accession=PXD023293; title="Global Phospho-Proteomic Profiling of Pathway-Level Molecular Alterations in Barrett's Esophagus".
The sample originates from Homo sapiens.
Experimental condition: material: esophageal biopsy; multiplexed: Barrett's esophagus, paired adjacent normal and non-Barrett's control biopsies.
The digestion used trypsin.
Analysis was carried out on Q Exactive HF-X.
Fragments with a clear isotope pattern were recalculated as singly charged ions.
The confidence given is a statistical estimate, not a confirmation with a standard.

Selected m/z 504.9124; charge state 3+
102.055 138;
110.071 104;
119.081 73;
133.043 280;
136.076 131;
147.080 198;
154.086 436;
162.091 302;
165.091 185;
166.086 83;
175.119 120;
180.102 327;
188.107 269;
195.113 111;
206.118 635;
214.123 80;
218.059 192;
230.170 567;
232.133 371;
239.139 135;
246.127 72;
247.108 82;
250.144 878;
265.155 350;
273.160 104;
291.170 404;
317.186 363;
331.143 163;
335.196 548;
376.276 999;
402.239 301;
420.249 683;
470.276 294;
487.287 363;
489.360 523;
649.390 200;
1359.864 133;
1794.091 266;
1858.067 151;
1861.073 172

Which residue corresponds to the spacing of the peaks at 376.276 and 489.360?
The spacing comes out at 113.084. That corresponds to leucine or isoleucine (L/I), residue mass 113.084.

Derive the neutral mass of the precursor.
Using (m/z − 1.00728) × 3, the mass is 1511.715 Da.

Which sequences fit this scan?
- C(+57.02)GLTDSETC(+57.02)LK(+229.16): secure

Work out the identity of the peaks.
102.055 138 immonium E;
110.071 104 unknown;
119.081 73 unknown;
133.043 280 a1;
136.076 131 unknown;
147.080 198 unknown;
154.086 436 unknown;
162.091 302 unknown;
165.091 185 unknown;
166.086 83 unknown;
175.119 120 unknown;
180.102 327 unknown;
188.107 269 unknown;
195.113 111 unknown;
206.118 635 unknown;
214.123 80 unknown;
218.059 192 b2;
230.170 567 cleaved tag;
232.133 371 unknown;
239.139 135 unknown;
246.127 72 unknown;
247.108 82 unknown;
250.144 878 unknown;
265.155 350 unknown;
273.160 104 unknown;
291.170 404 unknown;
317.186 363 unknown;
331.143 163 b3;
335.196 548 unknown;
376.276 999 y1;
402.239 301 unknown;
420.249 683 unknown;
470.276 294 unknown;
487.287 363 unknown;
489.360 523 y2;
649.390 200 y3;
1359.864 133 unknown;
1794.091 266 unknown;
1858.067 151 unknown;
1861.073 172 unknown